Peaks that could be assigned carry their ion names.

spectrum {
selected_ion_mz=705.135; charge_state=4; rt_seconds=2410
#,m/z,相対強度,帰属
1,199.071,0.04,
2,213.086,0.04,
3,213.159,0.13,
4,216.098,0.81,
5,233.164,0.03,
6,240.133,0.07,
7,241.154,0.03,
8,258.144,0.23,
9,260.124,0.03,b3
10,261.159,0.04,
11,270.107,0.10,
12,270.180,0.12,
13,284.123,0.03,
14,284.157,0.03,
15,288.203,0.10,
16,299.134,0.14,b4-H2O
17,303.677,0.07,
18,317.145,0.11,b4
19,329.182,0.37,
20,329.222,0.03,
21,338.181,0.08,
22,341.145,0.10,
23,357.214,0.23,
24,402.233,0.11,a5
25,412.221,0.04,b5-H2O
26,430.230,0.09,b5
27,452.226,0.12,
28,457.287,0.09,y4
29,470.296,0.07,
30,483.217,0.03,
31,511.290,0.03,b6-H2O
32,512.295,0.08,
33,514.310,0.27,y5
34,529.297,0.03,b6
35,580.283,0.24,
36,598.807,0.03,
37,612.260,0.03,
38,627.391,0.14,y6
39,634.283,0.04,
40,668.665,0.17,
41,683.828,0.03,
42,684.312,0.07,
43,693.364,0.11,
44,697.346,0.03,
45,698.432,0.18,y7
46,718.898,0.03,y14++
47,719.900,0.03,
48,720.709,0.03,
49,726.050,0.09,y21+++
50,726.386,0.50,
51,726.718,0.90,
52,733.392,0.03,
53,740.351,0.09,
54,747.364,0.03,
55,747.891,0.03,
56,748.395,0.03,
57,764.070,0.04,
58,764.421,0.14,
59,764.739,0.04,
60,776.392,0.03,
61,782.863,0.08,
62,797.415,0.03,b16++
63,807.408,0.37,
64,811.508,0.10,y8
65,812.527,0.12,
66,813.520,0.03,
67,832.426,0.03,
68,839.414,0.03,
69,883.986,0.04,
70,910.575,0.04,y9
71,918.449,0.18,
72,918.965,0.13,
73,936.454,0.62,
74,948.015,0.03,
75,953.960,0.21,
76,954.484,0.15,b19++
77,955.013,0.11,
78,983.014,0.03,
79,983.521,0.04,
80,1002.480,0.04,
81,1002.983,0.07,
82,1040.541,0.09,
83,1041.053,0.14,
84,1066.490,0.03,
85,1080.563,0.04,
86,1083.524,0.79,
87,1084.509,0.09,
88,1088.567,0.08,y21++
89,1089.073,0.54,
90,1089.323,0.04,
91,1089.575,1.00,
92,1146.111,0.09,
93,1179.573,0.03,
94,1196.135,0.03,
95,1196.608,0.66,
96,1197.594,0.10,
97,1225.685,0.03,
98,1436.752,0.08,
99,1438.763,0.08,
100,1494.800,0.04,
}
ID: TASGIVIPDAAAE(+57.02)KPDQGEVLAIGPGKR
Posterior probability: 0.25
Competing matches: TASGIVIPD(+57.02)AAAEKPDQGEVLAIGPGKR (confidence 0.25); TASGIVIPDAAAEK(+57.02)PDQGEVLAIGPGKR (confidence 0.15); TASGIVIPDAAAEKPD(+57.02)QGEVLAIGPGKR (confidence 0.05)
The peaks do not settle the modification site.

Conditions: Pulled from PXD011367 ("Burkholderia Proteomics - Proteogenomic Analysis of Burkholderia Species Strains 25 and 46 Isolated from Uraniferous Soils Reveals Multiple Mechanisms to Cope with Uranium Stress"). This sample is of Burkholderia sp. H5.7(2011) origin. Protein cleavage by trypsin. Instrument = Q Exactive.